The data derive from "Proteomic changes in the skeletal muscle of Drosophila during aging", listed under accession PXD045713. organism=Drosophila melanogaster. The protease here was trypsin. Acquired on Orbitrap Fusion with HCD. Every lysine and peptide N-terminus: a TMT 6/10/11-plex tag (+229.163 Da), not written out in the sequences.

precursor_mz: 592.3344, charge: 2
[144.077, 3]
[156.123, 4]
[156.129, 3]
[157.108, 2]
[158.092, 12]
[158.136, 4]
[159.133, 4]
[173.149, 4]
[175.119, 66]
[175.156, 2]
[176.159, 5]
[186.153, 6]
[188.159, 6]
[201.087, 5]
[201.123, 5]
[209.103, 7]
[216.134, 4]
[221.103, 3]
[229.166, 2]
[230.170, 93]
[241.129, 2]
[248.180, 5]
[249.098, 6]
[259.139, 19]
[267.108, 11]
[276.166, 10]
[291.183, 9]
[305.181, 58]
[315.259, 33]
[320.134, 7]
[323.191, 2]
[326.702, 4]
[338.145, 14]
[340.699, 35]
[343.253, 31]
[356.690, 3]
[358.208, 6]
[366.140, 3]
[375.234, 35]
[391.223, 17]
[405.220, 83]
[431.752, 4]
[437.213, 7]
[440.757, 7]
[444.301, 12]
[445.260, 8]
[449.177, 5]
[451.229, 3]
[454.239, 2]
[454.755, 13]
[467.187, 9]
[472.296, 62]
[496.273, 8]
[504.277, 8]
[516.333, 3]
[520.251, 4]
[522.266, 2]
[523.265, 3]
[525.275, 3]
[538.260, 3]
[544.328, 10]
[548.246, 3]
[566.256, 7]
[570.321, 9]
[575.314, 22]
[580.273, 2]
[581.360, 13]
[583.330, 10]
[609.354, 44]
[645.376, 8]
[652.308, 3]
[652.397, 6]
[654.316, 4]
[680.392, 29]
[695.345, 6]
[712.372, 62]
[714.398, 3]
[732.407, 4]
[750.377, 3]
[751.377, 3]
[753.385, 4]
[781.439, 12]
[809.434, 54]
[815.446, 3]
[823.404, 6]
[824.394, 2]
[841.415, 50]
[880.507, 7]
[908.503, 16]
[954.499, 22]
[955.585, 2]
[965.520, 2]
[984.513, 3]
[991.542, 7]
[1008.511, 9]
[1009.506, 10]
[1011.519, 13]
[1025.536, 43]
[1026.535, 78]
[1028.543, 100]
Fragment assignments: y1-H2O 157.108; y1-NH3 158.092; y1 175.119; internal-AE 201.087; internal-VT 201.123; internal-HA 209.103; whole tag 230.170; internal-EH-H2O 249.098; y2-NH3 259.139; internal-EH 267.108; y2 276.166; a1 315.259; internal-EHA-H2O 320.134; internal-EHA 338.145; b4++ 340.699; b1 343.253; y6++ 356.690; y3-NH3 358.208; y3 375.234; b5++ 405.220; internal-HAEV 437.213; a2 444.301; b6++ 454.755; internal-EHAE 467.187; b2 472.296; b7-H2O++ 496.273; y4 504.277; y5 575.314; a3 581.360; precursor-H2O++ 583.330; b3 609.354; a4 652.397; b4 680.392; y6-NH3 695.345; y6 712.372; a5 781.439; b5 809.434; y7-H2O 823.404; y7-NH3 824.394; y7 841.415; a6 880.507; b6 908.503; b7-H2O 991.542
Best match: IEHAEVTR [99%]
Mods: only the fixed ones; Theoretical neutral mass: 1182.6560 Da; Precursor mass error: -1.5 ppm; Bonds covered: 7 of 7; Organism: Drosophila melanogaster; Order taken from the database: none